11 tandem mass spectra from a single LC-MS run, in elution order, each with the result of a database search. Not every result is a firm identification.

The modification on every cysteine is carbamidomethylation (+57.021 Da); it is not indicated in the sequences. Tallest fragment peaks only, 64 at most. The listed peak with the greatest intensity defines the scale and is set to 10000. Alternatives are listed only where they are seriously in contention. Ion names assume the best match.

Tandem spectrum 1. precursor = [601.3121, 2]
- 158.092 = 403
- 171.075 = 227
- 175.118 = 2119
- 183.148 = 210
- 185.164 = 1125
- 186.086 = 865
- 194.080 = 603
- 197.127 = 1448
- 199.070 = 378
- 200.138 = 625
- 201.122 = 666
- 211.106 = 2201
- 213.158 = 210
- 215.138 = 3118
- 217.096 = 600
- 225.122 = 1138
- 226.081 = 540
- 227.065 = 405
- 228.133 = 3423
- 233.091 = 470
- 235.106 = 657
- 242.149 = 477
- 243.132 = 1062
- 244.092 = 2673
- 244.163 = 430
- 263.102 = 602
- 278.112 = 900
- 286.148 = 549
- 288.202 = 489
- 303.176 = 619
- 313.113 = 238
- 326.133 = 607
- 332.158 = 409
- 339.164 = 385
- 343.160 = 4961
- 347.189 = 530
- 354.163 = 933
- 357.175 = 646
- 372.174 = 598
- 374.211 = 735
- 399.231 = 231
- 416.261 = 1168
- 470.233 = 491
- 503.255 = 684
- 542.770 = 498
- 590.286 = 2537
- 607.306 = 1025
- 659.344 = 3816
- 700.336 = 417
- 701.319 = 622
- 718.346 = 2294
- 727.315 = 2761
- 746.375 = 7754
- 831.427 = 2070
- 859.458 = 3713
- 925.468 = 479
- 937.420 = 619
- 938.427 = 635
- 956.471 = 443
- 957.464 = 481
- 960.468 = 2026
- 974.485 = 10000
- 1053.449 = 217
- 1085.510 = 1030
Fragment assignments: 175.118 is y1 | 303.176 is y2 | 416.261 is y3 | 659.344 is y6 | 746.375 is y7 | 859.458 is y8 | 974.485 is y9 | 228.133 is b2 | 343.160 is b3 | 158.092 is y1-NH3 | 286.148 is y2-NH3 | 399.231 is y3-NH3 | 956.471 is y9-H2O | 957.464 is y9-NH3 | 1085.510 is y10-NH3 | 542.770 is y10-H2O^2+ | 211.106 is b2-NH3 | 326.133 is b3-NH3 | 200.138 is a2 | 201.122 is LS internal | 215.138 is EL-CO internal | 225.122 is EL-H2O internal | 242.149 is LQ internal | 243.132 is EL internal | 244.092 is QD internal | 357.175 is QDL internal
Peptide: VQDLSGGELQR
Chance of being right: 99%
Order not fixed by the main ion series: V1-Q2, G6-E8

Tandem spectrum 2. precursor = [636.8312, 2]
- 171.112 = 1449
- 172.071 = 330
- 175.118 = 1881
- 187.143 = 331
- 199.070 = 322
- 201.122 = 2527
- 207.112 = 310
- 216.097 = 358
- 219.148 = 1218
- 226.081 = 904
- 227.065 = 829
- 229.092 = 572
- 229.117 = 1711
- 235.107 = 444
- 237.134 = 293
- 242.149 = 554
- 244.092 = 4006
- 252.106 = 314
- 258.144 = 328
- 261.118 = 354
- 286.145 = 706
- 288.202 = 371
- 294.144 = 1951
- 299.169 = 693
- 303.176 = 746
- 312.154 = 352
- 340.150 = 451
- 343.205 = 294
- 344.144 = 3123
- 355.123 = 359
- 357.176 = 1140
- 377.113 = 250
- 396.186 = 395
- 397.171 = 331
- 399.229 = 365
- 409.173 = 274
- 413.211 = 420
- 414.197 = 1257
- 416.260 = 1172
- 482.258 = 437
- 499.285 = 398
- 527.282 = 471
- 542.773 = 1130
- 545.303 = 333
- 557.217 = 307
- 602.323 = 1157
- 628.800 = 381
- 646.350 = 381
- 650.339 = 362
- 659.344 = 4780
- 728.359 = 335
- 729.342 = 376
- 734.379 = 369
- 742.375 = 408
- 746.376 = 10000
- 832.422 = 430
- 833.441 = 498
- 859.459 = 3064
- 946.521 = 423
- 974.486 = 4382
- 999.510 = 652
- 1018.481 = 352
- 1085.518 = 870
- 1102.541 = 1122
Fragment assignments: -
Peptide: none found

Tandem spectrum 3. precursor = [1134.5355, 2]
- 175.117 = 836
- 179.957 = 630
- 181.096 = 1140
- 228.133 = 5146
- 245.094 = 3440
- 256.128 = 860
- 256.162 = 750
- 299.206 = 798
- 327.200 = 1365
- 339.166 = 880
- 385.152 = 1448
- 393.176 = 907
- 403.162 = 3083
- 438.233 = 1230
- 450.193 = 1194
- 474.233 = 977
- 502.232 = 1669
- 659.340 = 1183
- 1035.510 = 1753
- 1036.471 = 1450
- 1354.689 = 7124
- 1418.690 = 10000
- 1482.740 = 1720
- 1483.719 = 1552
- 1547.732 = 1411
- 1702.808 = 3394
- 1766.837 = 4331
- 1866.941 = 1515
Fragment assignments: 175.117 is y1 | 659.340 is y6 | 1036.471 is y9 | 1418.690 is y13 | 1766.837 is y16 | 245.094 is b2 | 403.162 is b4 | 502.232 is b5 | 1354.689 is y13-CH4SO | 1482.740 is y14-CH4SO | 181.096 is b2-CH4SO | 339.166 is b4-CH4SO | 385.152 is b4-H2O | 438.233 is b5-CH4SO | 474.233 is a5 | 228.133 is AVG internal | 256.128 is PSA internal
Peptide: M[+15.9949]PSAVGYQPTLATEM[+15.9949]GGLQER
Chance of being right: 35%

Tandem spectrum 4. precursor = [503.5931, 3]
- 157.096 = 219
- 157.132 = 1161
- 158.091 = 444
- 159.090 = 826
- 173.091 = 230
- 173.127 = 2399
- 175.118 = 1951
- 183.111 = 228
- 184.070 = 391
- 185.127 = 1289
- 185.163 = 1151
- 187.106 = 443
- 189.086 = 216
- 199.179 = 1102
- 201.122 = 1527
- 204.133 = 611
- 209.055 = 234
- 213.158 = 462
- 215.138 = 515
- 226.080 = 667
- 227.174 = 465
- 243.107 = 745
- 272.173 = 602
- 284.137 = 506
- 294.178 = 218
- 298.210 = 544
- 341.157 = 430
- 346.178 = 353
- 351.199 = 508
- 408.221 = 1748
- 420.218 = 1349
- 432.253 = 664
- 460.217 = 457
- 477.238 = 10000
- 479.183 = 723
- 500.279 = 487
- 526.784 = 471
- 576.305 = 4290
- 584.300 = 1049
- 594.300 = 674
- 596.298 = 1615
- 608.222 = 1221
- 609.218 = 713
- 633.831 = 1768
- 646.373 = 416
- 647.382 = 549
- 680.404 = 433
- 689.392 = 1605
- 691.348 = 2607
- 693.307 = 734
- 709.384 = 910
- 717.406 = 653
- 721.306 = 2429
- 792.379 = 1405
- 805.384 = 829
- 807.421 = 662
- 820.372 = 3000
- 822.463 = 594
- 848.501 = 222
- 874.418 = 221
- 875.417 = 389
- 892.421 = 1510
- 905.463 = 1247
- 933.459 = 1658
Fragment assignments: 175.118 is y1 | 420.218 is y4 | 477.238 is y5 | 576.305 is y6 | 689.392 is y7 | 526.784 is y10^2+ | 584.300 is y11^2+ | 633.831 is y12^2+ | 243.107 is b2 | 608.222 is b5 | 721.306 is b6 | 820.372 is b7 | 933.459 is b8 | 158.091 is y1-NH3 | 226.080 is b2-NH3 | 792.379 is a7 | 905.463 is a8 | 157.096 is VG internal | 185.163 is LV-CO internal | 189.086 is ST internal | 213.158 is LV internal
Peptide: NQVDELVLVGGSTR with a sodium ion in place of a proton (+21.982 Da); the site is not settled
Chance of being right: 90%

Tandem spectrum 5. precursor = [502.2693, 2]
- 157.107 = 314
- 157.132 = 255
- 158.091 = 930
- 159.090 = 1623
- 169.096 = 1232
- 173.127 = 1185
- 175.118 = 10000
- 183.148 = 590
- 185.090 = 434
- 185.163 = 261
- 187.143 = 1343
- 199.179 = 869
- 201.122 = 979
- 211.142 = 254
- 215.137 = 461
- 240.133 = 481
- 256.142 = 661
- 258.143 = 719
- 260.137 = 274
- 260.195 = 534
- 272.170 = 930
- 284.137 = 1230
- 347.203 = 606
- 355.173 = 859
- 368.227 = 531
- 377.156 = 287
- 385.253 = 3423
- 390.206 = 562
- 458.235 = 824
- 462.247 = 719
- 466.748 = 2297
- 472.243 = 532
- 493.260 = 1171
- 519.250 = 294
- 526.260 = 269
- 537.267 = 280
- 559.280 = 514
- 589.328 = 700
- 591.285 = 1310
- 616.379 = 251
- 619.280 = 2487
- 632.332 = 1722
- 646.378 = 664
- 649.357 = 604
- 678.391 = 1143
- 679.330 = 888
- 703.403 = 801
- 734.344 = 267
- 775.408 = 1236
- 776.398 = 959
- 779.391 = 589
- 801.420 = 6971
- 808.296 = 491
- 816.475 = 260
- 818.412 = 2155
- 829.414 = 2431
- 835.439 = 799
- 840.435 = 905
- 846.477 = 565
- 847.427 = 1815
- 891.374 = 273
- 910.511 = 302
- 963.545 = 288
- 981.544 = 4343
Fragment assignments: 175.118 is y1 | 385.253 is y3 | 649.357 is y5 | 835.439 is y6 | 466.748 is y7^2+ | 169.096 is b2 | 355.173 is b3 | 619.280 is b5 | 829.414 is b7 | 157.107 is y1-H2O | 158.091 is y1-NH3 | 368.227 is y3-NH3 | 519.250 is y4-NH3 | 632.332 is y5-NH3 | 818.412 is y6-NH3 | 458.235 is y7-NH3^2+ | 591.285 is a5 | 801.420 is a7 | 493.260 is precursor-H2O^2+ | 183.148 is PL-CO internal | 211.142 is PL internal | 256.142 is PW-CO internal | 284.137 is PW internal | 159.090 is imm(W)
Peptide: APWIEPLR, carrying a sodium ion in place of a proton (+21.982 Da) at an undetermined site
Chance of being right: 90%

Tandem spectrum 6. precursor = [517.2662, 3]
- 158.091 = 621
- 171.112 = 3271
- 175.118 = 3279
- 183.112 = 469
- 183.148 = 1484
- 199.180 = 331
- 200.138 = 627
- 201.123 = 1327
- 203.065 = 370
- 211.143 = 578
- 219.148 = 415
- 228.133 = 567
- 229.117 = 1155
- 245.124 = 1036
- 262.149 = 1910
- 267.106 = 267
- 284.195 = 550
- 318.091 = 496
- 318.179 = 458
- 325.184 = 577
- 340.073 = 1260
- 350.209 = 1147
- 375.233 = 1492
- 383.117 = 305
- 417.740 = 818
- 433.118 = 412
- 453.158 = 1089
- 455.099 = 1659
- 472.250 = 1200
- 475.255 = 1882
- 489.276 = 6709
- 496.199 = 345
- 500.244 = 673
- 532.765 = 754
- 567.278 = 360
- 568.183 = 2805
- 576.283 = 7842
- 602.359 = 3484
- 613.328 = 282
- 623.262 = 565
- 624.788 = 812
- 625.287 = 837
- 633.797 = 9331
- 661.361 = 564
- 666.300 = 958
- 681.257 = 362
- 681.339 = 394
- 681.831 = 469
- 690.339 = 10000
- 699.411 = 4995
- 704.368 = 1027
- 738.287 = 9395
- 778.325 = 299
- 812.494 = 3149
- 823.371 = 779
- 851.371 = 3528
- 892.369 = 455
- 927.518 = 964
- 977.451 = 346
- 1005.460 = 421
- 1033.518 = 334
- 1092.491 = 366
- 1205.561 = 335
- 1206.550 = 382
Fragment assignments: 175.118 is y1 | 262.149 is y2 | 375.233 is y3 | 489.276 is y4 | 602.359 is y5 | 699.411 is y6 | 350.209 is y6^2+ | 812.494 is y7 | 927.518 is y8 | 690.339 is y12^2+ | 171.112 is b2 | 623.262 is b6 | 738.287 is b7 | 851.371 is b8 | 158.091 is y1-NH3 | 245.124 is y2-NH3 | 472.250 is y4-NH3 | 681.339 is y12-H2O^2+ | 681.831 is y12-NH3^2+ | 823.371 is a8 | 183.112 is IS-H2O internal | 183.148 is LP-CO internal | 200.138 is LN-CO internal | 201.123 is IS internal | 211.143 is LP internal | 228.133 is LN internal | 229.117 is DL internal | 325.184 is PLN internal | 453.158 is VD[+21.9819]SE internal
Peptide: GIVDSEDLPLNISR with a sodium ion in place of a proton (+21.982 Da) (unlocalised)
Chance of being right: 90%

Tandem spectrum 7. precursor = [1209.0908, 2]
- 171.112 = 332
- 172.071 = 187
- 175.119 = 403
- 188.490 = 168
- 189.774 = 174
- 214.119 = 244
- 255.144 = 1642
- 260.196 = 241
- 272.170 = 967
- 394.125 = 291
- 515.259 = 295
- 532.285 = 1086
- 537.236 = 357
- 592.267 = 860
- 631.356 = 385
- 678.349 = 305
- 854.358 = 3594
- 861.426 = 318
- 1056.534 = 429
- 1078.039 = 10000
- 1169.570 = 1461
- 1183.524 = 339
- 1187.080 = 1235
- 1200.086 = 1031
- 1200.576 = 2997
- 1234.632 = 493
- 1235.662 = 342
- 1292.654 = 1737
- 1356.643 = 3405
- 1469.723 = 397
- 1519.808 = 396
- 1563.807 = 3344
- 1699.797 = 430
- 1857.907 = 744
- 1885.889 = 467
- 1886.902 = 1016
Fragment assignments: 175.119 is y1 | 272.170 is y2 | 532.285 is y4 | 631.356 is y5 | 1563.807 is y13 | 854.358 is b8 | 1183.524 is b11 | 1885.889 is b17 | 255.144 is y2-NH3 | 515.259 is y4-NH3 | 1200.086 is precursor-H2O^2+ | 1200.576 is precursor-NH3^2+ | 1886.902 is b17 M+1
Peptide: FDGALNVDVTEFQTNLVPYPR with a sodium ion in place of a proton (+21.982 Da); the site is not settled
Chance of being right: 40%

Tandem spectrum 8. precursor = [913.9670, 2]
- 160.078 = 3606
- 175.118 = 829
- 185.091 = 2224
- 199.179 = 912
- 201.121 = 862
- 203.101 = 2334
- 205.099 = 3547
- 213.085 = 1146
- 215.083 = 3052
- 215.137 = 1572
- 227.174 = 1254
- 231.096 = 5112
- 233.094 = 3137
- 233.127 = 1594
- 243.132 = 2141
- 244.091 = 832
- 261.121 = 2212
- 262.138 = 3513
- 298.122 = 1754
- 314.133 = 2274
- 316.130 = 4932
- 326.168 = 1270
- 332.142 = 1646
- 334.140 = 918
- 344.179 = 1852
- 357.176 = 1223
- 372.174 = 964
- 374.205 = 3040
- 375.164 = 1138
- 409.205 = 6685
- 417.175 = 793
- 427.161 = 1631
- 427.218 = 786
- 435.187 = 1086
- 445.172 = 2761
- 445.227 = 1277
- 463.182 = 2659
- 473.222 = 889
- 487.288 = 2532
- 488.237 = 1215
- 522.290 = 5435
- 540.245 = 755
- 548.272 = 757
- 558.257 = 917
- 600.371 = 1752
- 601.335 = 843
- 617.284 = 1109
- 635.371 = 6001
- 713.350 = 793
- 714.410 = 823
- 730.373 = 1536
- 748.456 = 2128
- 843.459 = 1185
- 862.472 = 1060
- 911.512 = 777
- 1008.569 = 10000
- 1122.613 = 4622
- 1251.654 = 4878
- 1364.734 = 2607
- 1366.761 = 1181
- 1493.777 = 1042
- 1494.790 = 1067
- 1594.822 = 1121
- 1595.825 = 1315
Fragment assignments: -
Peptide: unassigned

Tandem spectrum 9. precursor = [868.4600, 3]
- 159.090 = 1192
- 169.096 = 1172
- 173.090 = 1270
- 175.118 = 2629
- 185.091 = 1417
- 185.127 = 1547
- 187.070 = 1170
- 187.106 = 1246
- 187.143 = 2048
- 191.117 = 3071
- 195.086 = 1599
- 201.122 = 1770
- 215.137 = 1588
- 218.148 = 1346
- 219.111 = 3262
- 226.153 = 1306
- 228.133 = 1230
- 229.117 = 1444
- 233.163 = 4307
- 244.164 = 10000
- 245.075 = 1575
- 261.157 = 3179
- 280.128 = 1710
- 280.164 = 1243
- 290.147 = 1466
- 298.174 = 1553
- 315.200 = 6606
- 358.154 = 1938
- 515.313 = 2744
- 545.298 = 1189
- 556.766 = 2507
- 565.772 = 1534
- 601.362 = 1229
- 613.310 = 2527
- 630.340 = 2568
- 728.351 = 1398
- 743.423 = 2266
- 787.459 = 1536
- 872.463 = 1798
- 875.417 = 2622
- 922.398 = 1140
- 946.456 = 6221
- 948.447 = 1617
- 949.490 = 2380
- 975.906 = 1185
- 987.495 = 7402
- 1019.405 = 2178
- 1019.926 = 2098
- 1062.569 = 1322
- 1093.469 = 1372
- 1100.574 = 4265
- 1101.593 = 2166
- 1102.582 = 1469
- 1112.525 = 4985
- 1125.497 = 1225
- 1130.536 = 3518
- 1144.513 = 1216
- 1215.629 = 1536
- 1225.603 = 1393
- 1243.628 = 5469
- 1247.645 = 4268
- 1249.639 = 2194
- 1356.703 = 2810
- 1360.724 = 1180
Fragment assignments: 244.164 is y2 | 315.200 is y3 | 515.313 is y5 | 630.340 is y6 | 743.423 is y7 | 872.463 is y8 | 987.495 is y9 | 1100.574 is y10 | 1247.645 is y11 | 1360.724 is y12 | 219.111 is b2 | 290.147 is b3 | 875.417 is b8 | 946.456 is b9 | 1130.536 is b11 | 565.772 is b11^2+ | 1243.628 is b12 | 1356.703 is b13 | 226.153 is y2-H2O | 298.174 is y3-NH3 | 613.310 is y6-NH3 | 1112.525 is b11-H2O | 556.766 is b11-H2O^2+ | 1225.603 is b12-H2O | 191.117 is a2 | 1215.629 is a12 | 169.096 is AP internal | 185.091 is PS internal | 185.127 is IA internal | 201.122 is SI internal | 229.117 is ID internal | 233.163 is IF-CO internal | 245.075 is DE internal | 261.157 is IF internal
Peptide: AFAE[+14.0157]AEKNAPSIIFIDEIDSIAPK
Chance of being right: 35%
Could also be: AFAEAE[+14.0157]KNAPSIIFIDEIDSIAPK - 35%; AFAEAEK[+14.0157]NAPSIIFIDEIDSIAPK - 15%

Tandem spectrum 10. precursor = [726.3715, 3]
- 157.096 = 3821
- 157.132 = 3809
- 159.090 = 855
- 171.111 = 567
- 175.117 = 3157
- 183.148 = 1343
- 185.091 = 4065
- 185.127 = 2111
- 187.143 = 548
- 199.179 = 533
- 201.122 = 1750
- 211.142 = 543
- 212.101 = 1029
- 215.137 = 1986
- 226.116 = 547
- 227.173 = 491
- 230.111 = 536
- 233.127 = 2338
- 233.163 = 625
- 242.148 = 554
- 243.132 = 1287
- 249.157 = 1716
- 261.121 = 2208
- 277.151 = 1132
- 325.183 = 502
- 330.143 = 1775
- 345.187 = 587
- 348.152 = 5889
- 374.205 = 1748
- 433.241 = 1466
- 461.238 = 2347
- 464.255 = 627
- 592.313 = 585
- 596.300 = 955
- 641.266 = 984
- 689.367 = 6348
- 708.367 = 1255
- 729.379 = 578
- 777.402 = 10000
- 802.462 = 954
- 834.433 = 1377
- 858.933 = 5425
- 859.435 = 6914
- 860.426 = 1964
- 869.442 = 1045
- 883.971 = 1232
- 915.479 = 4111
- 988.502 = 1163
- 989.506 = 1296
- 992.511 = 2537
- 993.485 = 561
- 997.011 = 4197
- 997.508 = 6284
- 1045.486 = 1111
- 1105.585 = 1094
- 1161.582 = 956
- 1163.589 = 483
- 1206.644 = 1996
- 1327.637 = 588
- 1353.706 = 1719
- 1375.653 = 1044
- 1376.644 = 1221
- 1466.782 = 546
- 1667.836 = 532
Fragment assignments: 175.117 is y1 | 464.255 is y4 | 592.313 is y5 | 689.367 is y6 | 345.187 is y6^2+ | 802.462 is y7 | 777.402 is y14^2+ | 858.933 is y15^2+ | 915.479 is y16^2+ | 997.011 is y17^2+ | 185.091 is b2 | 348.152 is b3 | 461.238 is b4 | 834.433 is b7 | 997.508 is b8 | 1375.653 is b12 | 993.485 is y9-NH3 | 1105.585 is y10-H2O | 1163.589 is y11-NH3 | 988.502 is y17-NH3^2+ | 330.143 is b3-H2O | 157.096 is a2 | 433.241 is a4 | 171.111 is GL internal | 183.148 is PL-CO internal | 211.142 is PL internal | 226.116 is PQ internal | 233.127 is PY-CO internal | 249.157 is YL-CO internal | 261.121 is PY internal | 277.151 is YL internal | 374.205 is PYL internal | 859.435 is y15^2+ M+1
Peptide: SPYLYPLYGLGELPQAFAR plus a sodium ion in place of a proton (+21.982 Da), site not determined
Chance of being right: 45%
Could also be: SPYIYPLYGLGELPQAFAR with a sodium ion in place of a proton (+21.982 Da); the site is not settled - 45%

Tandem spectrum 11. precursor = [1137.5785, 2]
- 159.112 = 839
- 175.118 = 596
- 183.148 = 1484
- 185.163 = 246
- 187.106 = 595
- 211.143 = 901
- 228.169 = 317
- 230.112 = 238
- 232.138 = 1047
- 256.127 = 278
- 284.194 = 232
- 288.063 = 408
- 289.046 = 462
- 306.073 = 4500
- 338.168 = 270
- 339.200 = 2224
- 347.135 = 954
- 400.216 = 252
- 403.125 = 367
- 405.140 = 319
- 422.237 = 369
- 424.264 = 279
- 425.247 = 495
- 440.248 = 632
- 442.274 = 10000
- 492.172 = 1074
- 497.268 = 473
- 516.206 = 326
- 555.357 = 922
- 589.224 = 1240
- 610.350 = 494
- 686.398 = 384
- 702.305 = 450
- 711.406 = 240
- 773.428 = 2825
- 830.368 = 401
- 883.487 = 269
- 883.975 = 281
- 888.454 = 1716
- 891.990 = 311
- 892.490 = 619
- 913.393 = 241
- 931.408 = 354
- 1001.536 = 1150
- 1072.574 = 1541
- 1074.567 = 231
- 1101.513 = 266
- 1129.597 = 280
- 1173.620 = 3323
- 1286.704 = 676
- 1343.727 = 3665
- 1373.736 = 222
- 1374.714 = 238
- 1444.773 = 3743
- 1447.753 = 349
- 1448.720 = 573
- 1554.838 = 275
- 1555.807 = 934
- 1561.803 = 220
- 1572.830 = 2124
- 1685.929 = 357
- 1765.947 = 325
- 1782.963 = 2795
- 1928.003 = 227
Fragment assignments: -
Peptide: unassigned

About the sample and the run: For digestion, trypsin was used. Which instrument? Q Exactive.